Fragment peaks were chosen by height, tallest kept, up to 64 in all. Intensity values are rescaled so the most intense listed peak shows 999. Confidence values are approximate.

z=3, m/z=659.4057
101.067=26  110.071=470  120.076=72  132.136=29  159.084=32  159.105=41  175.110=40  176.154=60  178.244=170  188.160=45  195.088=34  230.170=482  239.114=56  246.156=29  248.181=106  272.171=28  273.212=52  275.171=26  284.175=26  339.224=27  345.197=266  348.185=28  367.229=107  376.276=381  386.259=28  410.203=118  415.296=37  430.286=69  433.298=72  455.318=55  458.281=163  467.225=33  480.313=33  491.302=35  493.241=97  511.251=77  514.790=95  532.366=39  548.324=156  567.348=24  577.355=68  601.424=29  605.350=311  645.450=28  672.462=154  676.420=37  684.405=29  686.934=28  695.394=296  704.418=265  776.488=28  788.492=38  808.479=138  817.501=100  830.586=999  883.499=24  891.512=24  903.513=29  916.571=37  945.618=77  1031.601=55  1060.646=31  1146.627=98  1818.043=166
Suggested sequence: (tmt)-DLFVIVDDPK(tmt)K(tmt)
How sure: near certain, 99%
Modified residues: a TMT 6/10/11-plex tag on the N-terminus, a TMT 6/10/11-plex tag on K10 and a TMT 6/10/11-plex tag on K11; Calculated monoisotopic mass: 1975.1962 Da; Error: -0.5 ppm; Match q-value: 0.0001; Protein match: Sorting nexin-30 (SNX30, Q5VWJ9); Precursor neutral mass: 1975.195 Da; Order not shown by the fragments: P9-K10
Ions assigned:
* 230.170 = intact tag
* 345.197 = b_1
* 376.276 = y_1
* 430.286 = a_2
* 455.318 = int PK(tmt)
* 458.281 = b_2
* 577.355 = a_3
* 605.350 = b_3
* 676.420 = a_4
* 704.418 = b_4
* 817.501 = b_5
* 830.586 = y_3
* 916.571 = b_6
* 945.618 = y_4
* 1031.601 = b_7
* 1060.646 = y_5
* 1146.627 = b_8

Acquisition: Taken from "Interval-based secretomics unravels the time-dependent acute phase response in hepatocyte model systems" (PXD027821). Biological source: Homo sapiens. Digestion was done with trypsin. Instrument | Q Exactive.